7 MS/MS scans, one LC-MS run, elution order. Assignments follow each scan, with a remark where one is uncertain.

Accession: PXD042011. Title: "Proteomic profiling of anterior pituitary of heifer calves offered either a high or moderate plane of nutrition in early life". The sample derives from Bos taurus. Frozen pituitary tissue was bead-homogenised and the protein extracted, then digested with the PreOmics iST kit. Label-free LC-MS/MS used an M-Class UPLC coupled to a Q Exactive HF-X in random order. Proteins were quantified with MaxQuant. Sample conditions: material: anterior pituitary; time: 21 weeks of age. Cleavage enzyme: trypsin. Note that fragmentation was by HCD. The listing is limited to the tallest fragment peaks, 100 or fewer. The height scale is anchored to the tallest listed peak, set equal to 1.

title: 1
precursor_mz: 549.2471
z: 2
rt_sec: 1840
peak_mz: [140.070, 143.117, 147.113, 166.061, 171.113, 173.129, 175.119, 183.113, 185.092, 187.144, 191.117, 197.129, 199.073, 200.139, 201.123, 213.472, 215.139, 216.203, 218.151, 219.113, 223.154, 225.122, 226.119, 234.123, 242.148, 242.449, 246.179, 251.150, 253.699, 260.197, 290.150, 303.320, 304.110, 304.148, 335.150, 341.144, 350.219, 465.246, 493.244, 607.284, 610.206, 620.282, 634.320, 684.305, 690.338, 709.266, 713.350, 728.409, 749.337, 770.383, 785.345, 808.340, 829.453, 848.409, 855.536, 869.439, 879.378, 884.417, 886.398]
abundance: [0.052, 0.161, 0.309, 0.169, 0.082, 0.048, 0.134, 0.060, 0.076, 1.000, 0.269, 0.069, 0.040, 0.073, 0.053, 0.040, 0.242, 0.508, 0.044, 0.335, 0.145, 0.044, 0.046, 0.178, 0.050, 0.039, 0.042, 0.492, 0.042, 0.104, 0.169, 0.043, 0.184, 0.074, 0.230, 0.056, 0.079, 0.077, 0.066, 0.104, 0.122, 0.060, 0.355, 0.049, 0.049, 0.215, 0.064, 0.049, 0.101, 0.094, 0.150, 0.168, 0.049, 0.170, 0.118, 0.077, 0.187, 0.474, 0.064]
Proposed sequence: AFAVVC[Carbamidomethyl]DC[Carbamidomethyl]R
Posterior probability: 99%
Ions assigned: 175.12 (y1), 335.15 (y2), 610.21 (y4), 709.27 (y5), 808.34 (y6), 879.38 (y7), 219.11 (b2), 290.15 (b3), 191.12 (a2)
Likely interfering peptide: LHVDPENFK, charge 2, m/z 549.78; its peaks: 147.11 (y1), 251.15 (b2), 350.22 (b3), 465.25 (b4), 634.32 (y5), 848.41 (y7)

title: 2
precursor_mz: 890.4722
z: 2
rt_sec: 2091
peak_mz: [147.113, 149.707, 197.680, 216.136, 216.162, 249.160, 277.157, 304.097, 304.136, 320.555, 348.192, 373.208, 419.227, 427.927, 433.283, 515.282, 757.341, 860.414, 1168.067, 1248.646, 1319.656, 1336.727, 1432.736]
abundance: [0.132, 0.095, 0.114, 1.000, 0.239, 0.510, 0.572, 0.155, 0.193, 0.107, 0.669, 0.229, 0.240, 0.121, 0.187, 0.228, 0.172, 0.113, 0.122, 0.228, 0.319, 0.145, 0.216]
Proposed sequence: YIAIASTTVETKEPEK
Posterior probability: 90%
Ions assigned: 147.11 (y1), 373.21 (y3), 1248.65 (y11), 1319.66 (y12), 1432.74 (y13), 277.16 (b2), 348.19 (b3), 249.16 (a2)

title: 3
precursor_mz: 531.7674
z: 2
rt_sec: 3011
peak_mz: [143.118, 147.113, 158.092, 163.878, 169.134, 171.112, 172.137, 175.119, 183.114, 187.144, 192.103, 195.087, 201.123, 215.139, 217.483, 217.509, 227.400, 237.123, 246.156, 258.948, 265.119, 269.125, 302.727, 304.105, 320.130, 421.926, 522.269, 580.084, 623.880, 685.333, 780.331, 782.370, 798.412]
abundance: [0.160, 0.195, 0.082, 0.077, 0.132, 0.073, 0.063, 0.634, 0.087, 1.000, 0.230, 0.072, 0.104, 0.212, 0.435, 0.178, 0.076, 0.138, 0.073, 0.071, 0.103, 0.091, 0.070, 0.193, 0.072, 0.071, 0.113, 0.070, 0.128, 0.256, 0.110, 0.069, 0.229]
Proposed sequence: YTIYFEAR
Posterior probability: 99%
Ions assigned: 175.12 (y1), 246.16 (y2), 522.27 (y4), 685.33 (y5), 798.41 (y6), 265.12 (b2), 158.09 (y1-NH3), 237.12 (a2)

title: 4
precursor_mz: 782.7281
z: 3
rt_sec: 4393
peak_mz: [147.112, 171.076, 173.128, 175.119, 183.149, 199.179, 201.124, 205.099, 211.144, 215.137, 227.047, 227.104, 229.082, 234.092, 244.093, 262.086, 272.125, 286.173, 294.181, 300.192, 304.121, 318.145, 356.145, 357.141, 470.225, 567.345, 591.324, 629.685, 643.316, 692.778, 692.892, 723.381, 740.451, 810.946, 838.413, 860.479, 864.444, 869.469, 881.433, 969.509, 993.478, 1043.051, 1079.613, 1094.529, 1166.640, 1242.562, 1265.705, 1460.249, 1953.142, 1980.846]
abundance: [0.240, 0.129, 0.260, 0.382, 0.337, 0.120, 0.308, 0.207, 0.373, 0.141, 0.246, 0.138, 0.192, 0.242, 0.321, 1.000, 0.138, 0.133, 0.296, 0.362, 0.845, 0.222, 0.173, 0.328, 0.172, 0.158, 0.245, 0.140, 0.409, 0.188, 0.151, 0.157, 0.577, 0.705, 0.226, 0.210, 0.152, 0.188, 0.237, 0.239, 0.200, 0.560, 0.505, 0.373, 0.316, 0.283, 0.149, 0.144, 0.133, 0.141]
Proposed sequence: TC[Carbamidomethyl]FSMVPAVQQELDARPQLR
Posterior probability: 90%
Ions assigned: 175.12 (y1), 740.45 (y6), 810.95 (y14 2+), 860.48 (y15 2+), 969.51 (y17 2+), 1043.05 (y18 2+), 262.09 (b2), 234.09 (a2)

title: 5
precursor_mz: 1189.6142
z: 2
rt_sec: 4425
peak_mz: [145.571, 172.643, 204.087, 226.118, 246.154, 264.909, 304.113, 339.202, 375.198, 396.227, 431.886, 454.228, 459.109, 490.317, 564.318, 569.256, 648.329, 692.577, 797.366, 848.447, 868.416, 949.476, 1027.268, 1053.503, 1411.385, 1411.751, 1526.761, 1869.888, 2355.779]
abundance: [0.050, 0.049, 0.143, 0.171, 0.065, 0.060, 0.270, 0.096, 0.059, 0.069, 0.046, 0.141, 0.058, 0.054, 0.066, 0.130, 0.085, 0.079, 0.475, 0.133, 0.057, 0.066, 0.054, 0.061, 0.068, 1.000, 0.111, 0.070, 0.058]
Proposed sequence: VAPQLDDLDPPQQISISSVEAR
Posterior probability: 90%
Ions assigned: 246.15 (y2), 375.20 (y3), 648.33 (y6), 848.45 (y8), 1411.75 (y13), 1526.76 (y14), 1869.89 (y17), 396.23 (b4), 949.48 (b9-H2O), 226.12 (internal-PQ), 339.20 (internal-PQL), 454.23 (internal-PQLD), 569.26 (internal-PQLDD)

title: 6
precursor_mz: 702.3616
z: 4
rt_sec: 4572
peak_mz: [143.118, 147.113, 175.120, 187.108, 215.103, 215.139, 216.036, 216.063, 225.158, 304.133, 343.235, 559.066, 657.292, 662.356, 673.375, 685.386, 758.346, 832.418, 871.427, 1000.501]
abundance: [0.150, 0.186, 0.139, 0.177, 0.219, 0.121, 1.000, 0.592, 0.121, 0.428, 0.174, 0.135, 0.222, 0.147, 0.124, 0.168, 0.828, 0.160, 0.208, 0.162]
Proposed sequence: LREFASHLQQLQGALNELTEEHSR
Posterior probability: 60%
Ions assigned: 175.12 (y1), 657.29 (y5), 758.35 (y6), 871.43 (y7), 662.36 (b11 2+)

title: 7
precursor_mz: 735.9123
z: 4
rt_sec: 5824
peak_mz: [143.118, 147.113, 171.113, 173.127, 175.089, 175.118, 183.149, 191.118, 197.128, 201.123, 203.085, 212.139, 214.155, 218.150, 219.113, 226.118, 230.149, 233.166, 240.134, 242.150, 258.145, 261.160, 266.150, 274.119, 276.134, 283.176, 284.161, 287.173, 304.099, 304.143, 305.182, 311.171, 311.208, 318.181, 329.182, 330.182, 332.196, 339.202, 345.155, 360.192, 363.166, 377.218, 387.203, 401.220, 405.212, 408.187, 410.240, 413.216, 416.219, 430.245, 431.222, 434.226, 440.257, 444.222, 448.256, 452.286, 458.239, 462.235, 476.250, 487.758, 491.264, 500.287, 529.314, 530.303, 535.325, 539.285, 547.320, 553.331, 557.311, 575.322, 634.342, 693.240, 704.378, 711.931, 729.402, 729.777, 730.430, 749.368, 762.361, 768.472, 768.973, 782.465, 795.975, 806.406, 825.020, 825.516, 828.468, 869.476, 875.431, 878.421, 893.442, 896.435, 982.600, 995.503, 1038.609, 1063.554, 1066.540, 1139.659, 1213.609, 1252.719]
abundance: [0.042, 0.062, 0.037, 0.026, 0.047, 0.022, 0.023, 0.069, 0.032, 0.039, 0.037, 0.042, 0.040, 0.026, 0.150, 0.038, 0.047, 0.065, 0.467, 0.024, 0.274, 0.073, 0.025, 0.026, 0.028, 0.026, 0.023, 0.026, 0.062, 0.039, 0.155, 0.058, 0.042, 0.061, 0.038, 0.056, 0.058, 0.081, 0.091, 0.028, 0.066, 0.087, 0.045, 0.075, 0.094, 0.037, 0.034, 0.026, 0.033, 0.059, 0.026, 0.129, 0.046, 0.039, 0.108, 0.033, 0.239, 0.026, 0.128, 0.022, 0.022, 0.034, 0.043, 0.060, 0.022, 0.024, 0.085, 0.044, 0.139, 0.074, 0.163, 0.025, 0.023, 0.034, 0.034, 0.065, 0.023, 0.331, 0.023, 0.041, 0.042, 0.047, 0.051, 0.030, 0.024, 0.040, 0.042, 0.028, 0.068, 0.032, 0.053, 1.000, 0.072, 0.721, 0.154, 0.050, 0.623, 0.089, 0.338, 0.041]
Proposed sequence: QNHVVDISVAVSTPAGLITPIVFNAHIK
Posterior probability: 90%
Ions assigned: 147.11 (y1), 729.40 (y6), 828.47 (y7), 1038.61 (y9), 1139.66 (y10), 1252.72 (y11), 711.93 (y13 2+), 795.98 (y15 2+), 806.41 (b7), 893.44 (b8), 1063.55 (b10), 875.43 (b8-H2O), 487.76 (b9-H2O 2+)
Likely interfering peptide: GSIFAVFDSIESAK, charge 2, m/z 735.88; its peaks: 218.15 (y2), 258.15 (b3), 305.18 (y3), 405.21 (b4), 434.23 (y4), 476.25 (b5), 575.32 (b6), 634.34 (y6), 749.37 (y7), 896.44 (y8), 995.50 (y9), 1066.54 (y10), 1213.61 (y11)